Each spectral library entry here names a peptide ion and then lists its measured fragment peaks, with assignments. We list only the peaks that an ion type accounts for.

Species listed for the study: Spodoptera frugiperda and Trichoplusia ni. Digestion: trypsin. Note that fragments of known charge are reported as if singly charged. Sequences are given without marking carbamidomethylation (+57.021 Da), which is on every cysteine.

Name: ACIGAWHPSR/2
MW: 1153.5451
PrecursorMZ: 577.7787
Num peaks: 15
110.072 31 immonium H
175.119 22 y(1)+
185.092 5 internal PS
204.081 15 a(2)+
232.075 67 b(2)+
359.203 52 y(3)+
402.181 6 b(4)+
496.263 26 y(4)+
682.343 27 y(5)+
753.381 17 y(6)+
793.374 6 y(7)-NH3+
796.356 6 b(7)+
810.400 100 y(7)+
923.485 60 y(8)+
1083.526 8 y(9)+
Conf.: confident, 99%

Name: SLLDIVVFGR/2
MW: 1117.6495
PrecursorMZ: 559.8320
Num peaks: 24
120.081 33 immonium F
158.093 9 y(1)-NH3+
173.128 100 a(2)+
175.120 18 y(1)+
185.164 5 internal IV-CO
201.123 53 b(2)+
213.160 4 internal IV
215.114 3 y(2)-NH3+
219.150 4 internal VF-CO
229.119 5 internal LD
232.140 5 y(2)+
247.144 3 internal VF
314.209 3 b(3)+
328.185 3 internal DIV
342.202 5 internal LLD
362.184 5 y(3)-NH3+
379.210 9 y(3)+
427.258 3 internal DIVV
429.236 5 b(4)+
478.277 29 y(4)+
577.344 37 y(5)+
690.427 32 y(6)+
805.457 45 y(7)+
918.540 40 y(8)+
Conf.: confident, 99%